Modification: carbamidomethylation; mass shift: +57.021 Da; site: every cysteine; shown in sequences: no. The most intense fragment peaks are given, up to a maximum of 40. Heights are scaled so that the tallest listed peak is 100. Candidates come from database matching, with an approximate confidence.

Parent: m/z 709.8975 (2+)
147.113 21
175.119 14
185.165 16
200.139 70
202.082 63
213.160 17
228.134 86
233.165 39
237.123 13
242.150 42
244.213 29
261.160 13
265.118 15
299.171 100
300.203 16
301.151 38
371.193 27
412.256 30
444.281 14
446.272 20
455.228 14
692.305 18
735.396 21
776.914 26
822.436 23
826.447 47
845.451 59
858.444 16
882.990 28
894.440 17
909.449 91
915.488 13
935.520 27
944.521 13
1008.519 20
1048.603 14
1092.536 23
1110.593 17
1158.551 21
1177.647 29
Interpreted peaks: y1+ = 147.113, b2+ = 242.150, b3+ = 371.193, y7+ = 822.436, y8+ = 935.520, y9+ = 1048.603, y10+ = 1177.647
Match: LQEILIDDGFKK
How sure: 90%
PTMs: none
Chemical formula: C65H107N15O20
Theoretical neutral mass: 1417.7817 Da
Mass error: -0.9 ppm
Share of listed intensity explained: 15%
Backbone bonds with an ion: 5 of 11
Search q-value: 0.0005
Protein match: Uncharacterized protein (EHI_105170, C4M122)
Position in protein: 132-143
Measured neutral mass: 1417.780 Da
Order not fixed by the main ion series: L1-Q2, I6-K11

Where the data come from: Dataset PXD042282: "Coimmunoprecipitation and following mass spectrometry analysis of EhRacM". organism=Entamoeba histolytica HM-1:IMSS. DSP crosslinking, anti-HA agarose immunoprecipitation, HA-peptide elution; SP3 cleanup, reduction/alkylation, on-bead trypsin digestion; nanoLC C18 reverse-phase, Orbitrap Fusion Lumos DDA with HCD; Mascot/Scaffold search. Proteolysis was carried out with trypsin. Measured on Orbitrap Fusion Lumos.